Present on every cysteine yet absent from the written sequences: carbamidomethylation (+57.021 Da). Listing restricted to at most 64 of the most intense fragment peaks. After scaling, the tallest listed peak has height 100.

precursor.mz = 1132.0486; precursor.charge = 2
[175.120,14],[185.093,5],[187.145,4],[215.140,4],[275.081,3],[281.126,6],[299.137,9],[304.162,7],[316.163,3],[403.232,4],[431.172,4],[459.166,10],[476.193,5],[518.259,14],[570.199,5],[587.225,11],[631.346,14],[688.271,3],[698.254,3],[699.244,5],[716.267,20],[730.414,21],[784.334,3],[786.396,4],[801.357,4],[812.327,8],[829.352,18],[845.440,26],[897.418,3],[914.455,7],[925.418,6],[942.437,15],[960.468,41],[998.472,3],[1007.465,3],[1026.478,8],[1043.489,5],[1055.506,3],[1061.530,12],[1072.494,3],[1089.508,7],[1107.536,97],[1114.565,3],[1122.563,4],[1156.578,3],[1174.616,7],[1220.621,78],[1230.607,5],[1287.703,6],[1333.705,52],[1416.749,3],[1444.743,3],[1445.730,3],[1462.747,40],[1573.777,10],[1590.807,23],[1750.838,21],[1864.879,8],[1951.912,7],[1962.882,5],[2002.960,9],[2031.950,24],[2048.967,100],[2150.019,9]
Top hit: LTPSNCQELLFDDVLS(fo)VER
Estimated confidence: high, 90%
Modifications: formylation on S16 | Molecular formula: C97H155N25O35S | Share of listed intensity explained: 80% | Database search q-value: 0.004 | Precursor neutral mass: 2262.083 Da
Interpreted peaks: y1+ 175.120 | y2+ 304.162 | y3+ 403.232 | y4+ 518.259 | y5+ 631.346 | y6+ 730.414 | y7+ 845.440 | y8+ 960.468 | y9+ 1107.536 | y10+ 1220.621 | y11+ 1333.705 | y12+ 1462.747 | y13+ 1590.807 | y14+ 1750.838 | y15+ 1864.879 | y16+ 1951.912 | y17+ 2048.967 | y18+ 2150.019 | b2+ 215.140 | b7+ 801.357 | b9+ 1043.489 | b10+ 1156.578 | y12-H2O+ 1444.743 | y12-NH3+ 1445.730 | y13-NH3+ 1573.777 | y17-NH3+ 2031.950 | b7-NH3+ 784.334 | a2+ 187.145 | int PS 185.093 | int NC 275.081 | int PSN-H2O 281.126 | int PSN 299.137 | int PSNC 459.166 | int PSNCQ 587.225 | int PSNCQE 716.267

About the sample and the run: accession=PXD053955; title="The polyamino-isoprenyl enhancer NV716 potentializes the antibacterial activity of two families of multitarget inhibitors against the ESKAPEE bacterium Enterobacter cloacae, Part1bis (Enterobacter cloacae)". The biological source of the sample is Enterobacter cloacae. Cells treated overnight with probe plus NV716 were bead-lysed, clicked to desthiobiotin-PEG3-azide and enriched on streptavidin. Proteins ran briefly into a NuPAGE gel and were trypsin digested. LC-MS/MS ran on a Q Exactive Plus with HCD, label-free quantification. Experimental condition: strain: ATCC 23355; material: cell lysate; extract: streptavidin enrichment of click-labelled proteins. Protease used: trypsin. Note that the instrument was Q Exactive Plus. Fragment m/z values are singly charged equivalents where a charge could be assigned, and as recorded otherwise.